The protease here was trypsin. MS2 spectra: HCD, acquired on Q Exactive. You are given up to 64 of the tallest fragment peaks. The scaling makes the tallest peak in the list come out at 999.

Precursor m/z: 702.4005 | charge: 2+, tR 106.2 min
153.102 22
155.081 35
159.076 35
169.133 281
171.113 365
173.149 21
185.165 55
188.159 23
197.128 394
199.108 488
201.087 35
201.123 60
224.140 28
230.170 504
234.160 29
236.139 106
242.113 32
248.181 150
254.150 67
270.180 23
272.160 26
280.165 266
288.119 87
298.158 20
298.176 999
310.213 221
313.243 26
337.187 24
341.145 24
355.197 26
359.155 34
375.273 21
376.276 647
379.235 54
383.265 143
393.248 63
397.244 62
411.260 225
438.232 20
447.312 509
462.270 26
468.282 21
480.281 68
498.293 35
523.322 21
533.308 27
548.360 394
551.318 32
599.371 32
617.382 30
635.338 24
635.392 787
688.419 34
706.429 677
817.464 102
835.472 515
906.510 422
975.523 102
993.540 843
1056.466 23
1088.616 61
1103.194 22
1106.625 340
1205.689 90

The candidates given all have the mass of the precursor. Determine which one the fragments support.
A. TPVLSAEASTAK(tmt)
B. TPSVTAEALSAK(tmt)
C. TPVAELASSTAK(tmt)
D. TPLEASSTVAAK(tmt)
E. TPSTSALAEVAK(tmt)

Select A (TPVLSAEASTAK(tmt)). b and y ions with a match: 14 for A, 4 for B, 8 for C, 4 for D and 4 for E.

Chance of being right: 99%
Identified fragments: internal-SA = 159.08; internal-PV-CO = 169.13; a2 = 171.11; internal-PV = 197.13; b2 = 199.11; internal-AE = 201.09; internal-LS = 201.12; intact tag = 230.17; internal-LSA-H2O = 254.15; a3 = 270.18; internal-LSA = 272.16; b3-H2O = 280.17; internal-SAE = 288.12; b3 = 298.18; internal-PVL = 310.21; internal-SAEA = 359.16; y1 = 376.28; a4 = 383.27; b4-H2O = 393.25; internal-PVLS = 397.24; b4 = 411.26; y2 = 447.31; internal-PVLSA = 468.28; b5-H2O = 480.28; b5 = 498.29; y3 = 548.36; b6-H2O = 551.32; y4-H2O = 617.38; y4 = 635.39; y5-H2O = 688.42; y5 = 706.43; y6-H2O = 817.46; y6 = 835.47; y7 = 906.51; y8-H2O = 975.52; y8 = 993.54; y9-H2O = 1088.62; y9 = 1106.63; y10 = 1205.69